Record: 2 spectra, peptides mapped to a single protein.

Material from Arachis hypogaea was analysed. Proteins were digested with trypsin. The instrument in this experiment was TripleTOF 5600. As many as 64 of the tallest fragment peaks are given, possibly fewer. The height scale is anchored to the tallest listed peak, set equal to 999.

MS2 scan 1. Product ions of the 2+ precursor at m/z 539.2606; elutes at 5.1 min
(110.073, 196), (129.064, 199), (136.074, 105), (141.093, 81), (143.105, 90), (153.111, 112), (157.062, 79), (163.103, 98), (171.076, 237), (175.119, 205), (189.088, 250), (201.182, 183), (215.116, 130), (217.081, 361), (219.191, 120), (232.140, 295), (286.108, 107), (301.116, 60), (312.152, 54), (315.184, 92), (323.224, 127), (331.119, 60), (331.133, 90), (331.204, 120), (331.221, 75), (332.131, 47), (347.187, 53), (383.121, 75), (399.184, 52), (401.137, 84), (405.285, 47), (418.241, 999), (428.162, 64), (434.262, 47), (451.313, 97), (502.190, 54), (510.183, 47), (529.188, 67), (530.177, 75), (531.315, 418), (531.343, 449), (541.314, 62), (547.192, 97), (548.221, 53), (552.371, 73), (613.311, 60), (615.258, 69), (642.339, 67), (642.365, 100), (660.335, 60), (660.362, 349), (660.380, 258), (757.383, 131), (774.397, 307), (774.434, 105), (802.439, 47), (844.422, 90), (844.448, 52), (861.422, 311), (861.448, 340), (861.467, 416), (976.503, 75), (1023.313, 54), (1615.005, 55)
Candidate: TDSNEISVGR (99%)
Ion assignments: 175.119 (y1+), 189.088 (a2+), 215.116 (y2-NH3+), 217.081 (b2+), 232.140 (y2+), 286.108 (b3-H2O+), 331.204 (y3+), 401.137 (b4-NH3+), 418.241 (y4+), 529.188 (b5-H2O+), 530.177 (b5-NH3+), 531.315 (y5+), 547.192 (b5+), 642.365 (y6-H2O+), 660.362 (y6+), 757.383 (y7-NH3+), 774.397 (y7+), 844.422 (y8-NH3+), 861.448 (y8+)

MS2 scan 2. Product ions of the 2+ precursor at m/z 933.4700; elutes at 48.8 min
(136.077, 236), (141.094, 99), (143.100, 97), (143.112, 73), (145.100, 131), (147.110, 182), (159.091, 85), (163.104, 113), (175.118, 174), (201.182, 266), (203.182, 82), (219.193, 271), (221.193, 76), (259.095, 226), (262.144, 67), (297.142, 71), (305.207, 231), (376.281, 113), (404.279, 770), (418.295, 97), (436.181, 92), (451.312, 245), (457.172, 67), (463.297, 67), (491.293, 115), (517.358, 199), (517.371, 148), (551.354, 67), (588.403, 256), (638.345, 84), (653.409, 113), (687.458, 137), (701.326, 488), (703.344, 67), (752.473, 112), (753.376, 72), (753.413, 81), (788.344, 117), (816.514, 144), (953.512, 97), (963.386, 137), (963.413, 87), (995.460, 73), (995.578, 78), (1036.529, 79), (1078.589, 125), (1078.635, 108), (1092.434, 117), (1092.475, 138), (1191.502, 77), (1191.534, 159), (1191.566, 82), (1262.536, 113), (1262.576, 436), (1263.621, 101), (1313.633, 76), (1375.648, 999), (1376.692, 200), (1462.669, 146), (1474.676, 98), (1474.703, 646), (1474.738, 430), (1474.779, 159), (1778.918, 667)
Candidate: [iTRAQ8plex]-VIAVEFDTFYDRS (99%)
Ion assignments: 136.077 (immonium Y), 262.144 (y2+), 376.281 (a1+), 404.279 (b1+), 517.371 (b2+), 588.403 (b3+), 687.458 (b4+), 788.344 (y6+), 816.514 (b5+), 1078.589 (b7+), 1462.669 (y12+)

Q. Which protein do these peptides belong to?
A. Lectin (Ahy_B09g098987, A0A444XSL0).

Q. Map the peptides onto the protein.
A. TDSNEISVGR (57-66), VIAVEFDTFYDRS (142-154).

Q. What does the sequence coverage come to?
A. Coverage by residue: 23 of 274 (8%).